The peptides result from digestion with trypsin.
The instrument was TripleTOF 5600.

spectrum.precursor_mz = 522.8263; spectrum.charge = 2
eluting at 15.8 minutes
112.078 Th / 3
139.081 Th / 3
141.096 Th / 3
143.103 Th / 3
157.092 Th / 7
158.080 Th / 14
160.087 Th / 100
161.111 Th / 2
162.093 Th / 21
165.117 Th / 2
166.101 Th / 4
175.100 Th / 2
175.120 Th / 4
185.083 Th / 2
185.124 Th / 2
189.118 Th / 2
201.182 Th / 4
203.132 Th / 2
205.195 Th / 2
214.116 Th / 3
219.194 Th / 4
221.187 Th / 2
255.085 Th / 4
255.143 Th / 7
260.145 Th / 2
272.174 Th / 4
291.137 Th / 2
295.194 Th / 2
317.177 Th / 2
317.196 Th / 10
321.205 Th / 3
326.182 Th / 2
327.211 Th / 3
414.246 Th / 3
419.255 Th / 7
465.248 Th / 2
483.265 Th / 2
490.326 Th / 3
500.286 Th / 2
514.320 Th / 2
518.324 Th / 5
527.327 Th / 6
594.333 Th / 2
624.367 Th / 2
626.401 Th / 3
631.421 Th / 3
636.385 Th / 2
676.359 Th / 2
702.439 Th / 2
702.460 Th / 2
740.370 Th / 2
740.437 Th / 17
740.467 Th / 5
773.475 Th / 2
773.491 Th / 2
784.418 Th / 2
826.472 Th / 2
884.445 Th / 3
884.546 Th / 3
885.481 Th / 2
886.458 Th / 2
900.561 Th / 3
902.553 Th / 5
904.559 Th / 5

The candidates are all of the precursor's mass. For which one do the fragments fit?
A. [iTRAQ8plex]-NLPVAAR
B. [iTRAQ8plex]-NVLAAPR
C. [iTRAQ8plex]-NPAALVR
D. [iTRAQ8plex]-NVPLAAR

Choose B, [iTRAQ8plex]-NVLAAPR.

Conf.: 99%
Fragment ions: 175.120 -> y1+, 255.143 -> y2-NH3+, 272.174 -> y2+, 326.182 -> y3-NH3+, 414.246 -> y4+, 419.255 -> b1+, 490.326 -> a2+, 514.320 -> precursor-NH3++, 518.324 -> b2+, 527.327 -> y5+, 626.401 -> y6+, 702.439 -> b4+, 773.475 -> b5+